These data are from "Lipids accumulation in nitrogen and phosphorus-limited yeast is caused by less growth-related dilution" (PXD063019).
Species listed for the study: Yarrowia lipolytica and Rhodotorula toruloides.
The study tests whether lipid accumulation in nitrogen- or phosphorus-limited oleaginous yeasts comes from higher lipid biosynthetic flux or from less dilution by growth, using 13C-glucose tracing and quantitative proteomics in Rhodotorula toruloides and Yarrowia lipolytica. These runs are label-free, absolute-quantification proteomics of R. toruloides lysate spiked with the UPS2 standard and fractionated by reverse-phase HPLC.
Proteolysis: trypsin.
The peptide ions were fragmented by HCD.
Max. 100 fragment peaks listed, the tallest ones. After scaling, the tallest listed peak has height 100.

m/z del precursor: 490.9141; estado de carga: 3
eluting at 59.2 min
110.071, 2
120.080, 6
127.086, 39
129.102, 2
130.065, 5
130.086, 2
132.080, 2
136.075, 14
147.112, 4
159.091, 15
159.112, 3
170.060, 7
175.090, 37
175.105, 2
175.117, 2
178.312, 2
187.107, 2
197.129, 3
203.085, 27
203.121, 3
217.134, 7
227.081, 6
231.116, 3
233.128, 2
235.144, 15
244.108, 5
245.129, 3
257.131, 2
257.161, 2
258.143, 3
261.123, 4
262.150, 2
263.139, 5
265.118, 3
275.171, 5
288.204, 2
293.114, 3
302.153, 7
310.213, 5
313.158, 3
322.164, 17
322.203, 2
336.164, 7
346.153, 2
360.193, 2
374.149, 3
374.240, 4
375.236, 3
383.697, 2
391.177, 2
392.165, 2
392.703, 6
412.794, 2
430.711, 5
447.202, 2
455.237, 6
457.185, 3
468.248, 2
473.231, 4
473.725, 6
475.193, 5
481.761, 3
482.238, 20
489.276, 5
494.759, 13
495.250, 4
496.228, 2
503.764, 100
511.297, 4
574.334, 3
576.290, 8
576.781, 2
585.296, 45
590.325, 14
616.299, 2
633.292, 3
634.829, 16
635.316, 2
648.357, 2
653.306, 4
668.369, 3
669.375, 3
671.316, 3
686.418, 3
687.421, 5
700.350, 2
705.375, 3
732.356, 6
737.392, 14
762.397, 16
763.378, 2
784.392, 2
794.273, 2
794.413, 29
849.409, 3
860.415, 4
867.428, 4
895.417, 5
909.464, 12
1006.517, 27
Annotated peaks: y1 +K = 147.112, y2 +Q = 275.171, y3 +V = 374.240, y4 +H = 511.297, y5 +H = 648.357, y6 +G = 705.375, y7 +G = 762.397, y8 +F = 909.464, y8 2+ = 455.237, y9 +P = 1006.517, y9 2+ = 503.764, y10 2+ +Y = 585.296, y11 2+ +V = 634.829, y12 2+ +M = 700.350, b2 +AM = 203.085, b3 +V = 302.153, y1-H2O = 129.102, y1-NH3 = 130.086, y2-H2O = 257.161, y2-NH3 = 258.143, y9-NH3 2+ = 495.250, y10-NH3 2+ = 576.781, b4-H2O = 447.202, a2 = 175.090, MV-CO internal = 203.121, PF-CO internal = 217.134, MV internal = 231.116, YP-CO internal = 233.128, VY-CO internal = 235.144, PF internal = 245.129, YP internal = 261.123, VY internal = 263.139, VYP internal = 360.193, PFGGH internal = 496.228, PFGGHH internal = 633.292, imm. H = 110.071, imm. F = 120.080, imm. Y = 136.075
Proposed peptides:
1. AMVYPFGGHHVQK [very strong]
PTMs: none; Molecular formula: C68H99N19O16S; Calculated mass: 1469.7238 Da; Matched intensity: 54%; Bonds covered: 12 of 12; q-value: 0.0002; Measured neutral mass: 1469.720 Da